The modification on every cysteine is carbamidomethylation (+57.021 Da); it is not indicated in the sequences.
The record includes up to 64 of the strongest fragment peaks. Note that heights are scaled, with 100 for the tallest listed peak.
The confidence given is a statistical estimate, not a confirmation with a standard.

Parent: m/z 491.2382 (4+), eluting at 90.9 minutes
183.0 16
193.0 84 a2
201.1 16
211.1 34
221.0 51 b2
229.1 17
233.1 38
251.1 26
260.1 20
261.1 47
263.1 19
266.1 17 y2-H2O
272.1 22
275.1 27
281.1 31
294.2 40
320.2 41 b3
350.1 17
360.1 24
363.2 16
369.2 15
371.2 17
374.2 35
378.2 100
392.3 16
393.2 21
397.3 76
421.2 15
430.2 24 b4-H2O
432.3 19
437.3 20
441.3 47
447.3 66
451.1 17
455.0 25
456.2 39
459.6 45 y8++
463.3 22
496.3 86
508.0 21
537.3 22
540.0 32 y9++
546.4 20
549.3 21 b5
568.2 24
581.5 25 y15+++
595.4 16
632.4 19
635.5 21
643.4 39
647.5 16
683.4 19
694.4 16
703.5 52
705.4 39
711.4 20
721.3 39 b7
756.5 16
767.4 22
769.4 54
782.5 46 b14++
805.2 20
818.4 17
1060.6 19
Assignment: GYVQTGDYCVVIHADHK
Assignment confidence: high, 99%
Alternatives: none
Chemical formula: C86H128N24O27S
Theoretical neutral mass: 1960.9101 Da
Precursor mass error: +6.9 ppm
Bond coverage: 7 of 16
Neutral mass: 1960.924 Da

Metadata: Sample source (organism): Leishmania donovani. Sample details: strain: HU3; material: promastigote cells; time: mid-logarithmic growth phase; medium: RPMI with 10% fetal bovine serum and hemin. Enzyme used for proteolysis: trypsin. Instrument: LTQ Orbitrap Velos. Low-resolution MS/MS; allow 0.5 m/z on fragment masses.